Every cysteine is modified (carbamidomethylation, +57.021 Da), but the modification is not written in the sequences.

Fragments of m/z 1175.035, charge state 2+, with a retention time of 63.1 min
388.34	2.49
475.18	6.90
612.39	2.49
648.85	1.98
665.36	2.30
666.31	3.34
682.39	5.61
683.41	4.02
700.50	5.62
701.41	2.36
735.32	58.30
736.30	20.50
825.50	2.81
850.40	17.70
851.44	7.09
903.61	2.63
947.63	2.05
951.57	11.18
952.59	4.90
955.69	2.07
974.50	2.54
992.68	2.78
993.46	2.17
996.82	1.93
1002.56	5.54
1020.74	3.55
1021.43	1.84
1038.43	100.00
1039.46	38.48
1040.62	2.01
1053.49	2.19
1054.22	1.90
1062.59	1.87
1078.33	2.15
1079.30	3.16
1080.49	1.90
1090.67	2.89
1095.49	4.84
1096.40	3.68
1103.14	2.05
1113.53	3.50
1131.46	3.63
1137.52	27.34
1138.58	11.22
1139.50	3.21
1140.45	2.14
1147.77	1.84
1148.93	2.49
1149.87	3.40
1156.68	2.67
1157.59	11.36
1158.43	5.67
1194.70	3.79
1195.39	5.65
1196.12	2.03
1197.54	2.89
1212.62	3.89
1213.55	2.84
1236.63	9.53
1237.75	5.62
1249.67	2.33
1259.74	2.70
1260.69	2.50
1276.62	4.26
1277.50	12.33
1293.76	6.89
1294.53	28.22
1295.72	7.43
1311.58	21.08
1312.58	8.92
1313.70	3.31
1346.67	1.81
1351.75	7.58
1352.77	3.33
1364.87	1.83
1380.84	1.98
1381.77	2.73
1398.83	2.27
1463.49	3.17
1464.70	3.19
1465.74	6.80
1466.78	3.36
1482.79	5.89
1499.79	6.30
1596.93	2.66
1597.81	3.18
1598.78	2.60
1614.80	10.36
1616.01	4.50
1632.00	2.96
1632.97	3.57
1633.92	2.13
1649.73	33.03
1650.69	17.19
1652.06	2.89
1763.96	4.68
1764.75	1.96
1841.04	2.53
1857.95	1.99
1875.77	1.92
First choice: ENLDNNPSNDVVSTDPYSVNR (confident)
Modifications: none
Molecular formula: C96H149N29O40
Bond coverage: 12 of 20
From protein: Uncharacterized protein (HNR31_000667, A0A7V9Z4S7)
Protein's organism: Thermaerobacillus caldiproteolyticus
Measured neutral mass: 2348.055 Da
Assignments:
388.34: y3+
475.18: y4+
682.39: b6-H2O+
735.32: y6+
736.30: y6+ M+1
825.50: y15++
850.40: y7+
851.44: y7+ M+1
951.57: y8+
952.59: y8+ M+1
1038.43: y9+
1039.46: y9+ M+1
1095.49: b10-H2O+
1113.53: b10+
1137.52: y10+
1138.58: y10+ M+1
1195.39: b11-NH3+
1212.62: b11+
1213.55: b11+ M+1
1236.63: y11+
1237.75: y11+ M+1
1294.53: b12-NH3+
1295.72: b12-NH3+ M+1
1311.58: b12+
1312.58: b12+ M+1
1351.75: y12+
1352.77: y12+ M+1
1465.74: y13+
1466.78: y13+ M+1
1499.79: b14+
1614.80: b15+
1649.73: y15+
1650.69: y15+ M+1
1763.96: y16+

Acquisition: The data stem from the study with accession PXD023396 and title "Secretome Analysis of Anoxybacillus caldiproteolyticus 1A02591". The sample under study is from Thermaerobacillus caldiproteolyticus. Enzyme used for proteolysis: trypsin. Which instrument and fragmentation? LTQ Orbitrap Elite and CID. Fragment m/z values are accurate only to about 0.5.